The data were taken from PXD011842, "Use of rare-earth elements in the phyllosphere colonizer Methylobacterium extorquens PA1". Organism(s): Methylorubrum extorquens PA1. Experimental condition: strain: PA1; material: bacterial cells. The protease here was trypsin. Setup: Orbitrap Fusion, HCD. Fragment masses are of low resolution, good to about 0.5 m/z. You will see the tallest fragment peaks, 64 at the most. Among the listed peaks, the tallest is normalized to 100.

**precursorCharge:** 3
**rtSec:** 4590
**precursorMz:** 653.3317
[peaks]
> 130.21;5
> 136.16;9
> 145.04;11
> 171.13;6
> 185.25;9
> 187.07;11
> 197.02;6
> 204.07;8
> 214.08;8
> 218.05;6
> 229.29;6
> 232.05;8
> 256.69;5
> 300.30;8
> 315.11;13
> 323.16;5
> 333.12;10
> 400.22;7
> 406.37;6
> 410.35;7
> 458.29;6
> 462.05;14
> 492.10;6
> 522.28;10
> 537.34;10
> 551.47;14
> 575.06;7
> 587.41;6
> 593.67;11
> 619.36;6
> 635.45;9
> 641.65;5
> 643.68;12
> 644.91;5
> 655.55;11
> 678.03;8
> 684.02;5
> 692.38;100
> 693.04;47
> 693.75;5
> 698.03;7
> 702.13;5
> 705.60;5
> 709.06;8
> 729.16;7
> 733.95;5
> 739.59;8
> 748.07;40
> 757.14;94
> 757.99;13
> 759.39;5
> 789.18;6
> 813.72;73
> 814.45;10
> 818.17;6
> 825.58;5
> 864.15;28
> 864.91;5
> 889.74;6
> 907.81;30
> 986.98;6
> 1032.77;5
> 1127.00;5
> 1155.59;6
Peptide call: SGSTLEPNVFRDYFLGR (firm)
Modifications: none; Precursor mass error: +2.0 ppm; Share of listed intensity explained: 57%; Bonds covered: 7 of 16; Protein: Transaldolase (tal, A0AAX3WE21); Position in protein: 508-524; Taxon: Methylorubrum extorquens; Neutral mass: 1956.973 Da
Fragment ions: 692.38 is y11^2+, 757.14 is y12^2+, 813.72 is y13^2+, 748.07 is y12-H2O^2+, 907.81 is y15^2+, 864.15 is y14^2+ or b15^2+, 462.05 is y11^3+, 315.11 is b4-H2O, 643.68 is y10^2+ or b12-H2O^2+, 145.04 is b2, 655.55 is y5, 333.12 is b4, 537.34 is y8^2+, 136.16 is imm(Y), 214.08 is b3-H2O or y2-H2O, 204.07 is a3, 733.95 is b13^2+